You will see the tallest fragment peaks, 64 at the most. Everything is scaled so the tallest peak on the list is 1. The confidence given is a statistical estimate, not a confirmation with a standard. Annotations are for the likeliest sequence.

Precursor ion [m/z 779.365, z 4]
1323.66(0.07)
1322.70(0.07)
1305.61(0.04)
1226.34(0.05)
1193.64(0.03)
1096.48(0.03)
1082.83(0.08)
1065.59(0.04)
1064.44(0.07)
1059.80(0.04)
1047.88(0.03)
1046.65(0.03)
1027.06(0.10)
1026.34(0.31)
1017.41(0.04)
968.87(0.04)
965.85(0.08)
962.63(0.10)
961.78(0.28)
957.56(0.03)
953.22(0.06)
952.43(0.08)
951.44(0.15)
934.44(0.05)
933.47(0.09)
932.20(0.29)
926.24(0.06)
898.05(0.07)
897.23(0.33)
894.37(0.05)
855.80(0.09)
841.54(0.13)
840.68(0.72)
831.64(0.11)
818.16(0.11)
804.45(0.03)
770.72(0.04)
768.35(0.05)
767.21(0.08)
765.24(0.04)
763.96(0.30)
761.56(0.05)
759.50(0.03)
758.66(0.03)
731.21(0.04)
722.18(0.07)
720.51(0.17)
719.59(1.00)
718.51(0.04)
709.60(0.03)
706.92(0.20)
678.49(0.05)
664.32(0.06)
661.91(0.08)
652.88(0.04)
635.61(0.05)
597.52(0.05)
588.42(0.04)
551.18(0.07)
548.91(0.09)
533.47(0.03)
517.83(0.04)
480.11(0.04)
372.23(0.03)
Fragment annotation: y(9) = 1096.48; y(9)^2+ = 548.91; y(12)^2+ = 719.59; y(14)^2+ = 840.68; y(15)^2+ = 897.23; y(16)^2+ = 961.78; y(17)^2+ = 1026.34; y(18)^2+ = 1082.83; y(21)^2+ = 1226.34; y(21)^3+ = 818.16; y(22)^3+ = 855.80; y(24)^3+ = 932.20; b(4) = 551.18; b(5) = 664.32; b(8) = 951.44; b(9) = 1064.44; y(14)-H2O^2+ = 831.64; b(7)-H2O = 804.45; b(8)-H2O = 933.47; y(13)-H2O^2+ or y(13)-NH3^2+ = 767.21; b(9) 13C = 1065.59
Best match: (cam)-YTNDLGTEIEEIEIPEDHLDRAEEAR, probability 80%
Measured neutral mass: 3113.431 Da

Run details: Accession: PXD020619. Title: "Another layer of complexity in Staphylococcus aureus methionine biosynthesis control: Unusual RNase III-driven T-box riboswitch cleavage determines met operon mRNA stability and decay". Origin (species): Staphylococcus aureus subsp. aureus str. Newman. Experimental condition: strain: Newman; material: cells; medium: chemically defined medium without methionine; treatment: methionine addition after methionine deprivation; dose: 10 mM methionine; time: 240 min after methionine addition; method: Orbitrap Elite, label-free. Protease used: trypsin. The peptide ions were fragmented by CID. The fragment scans are low resolution (about ±0.5 m/z).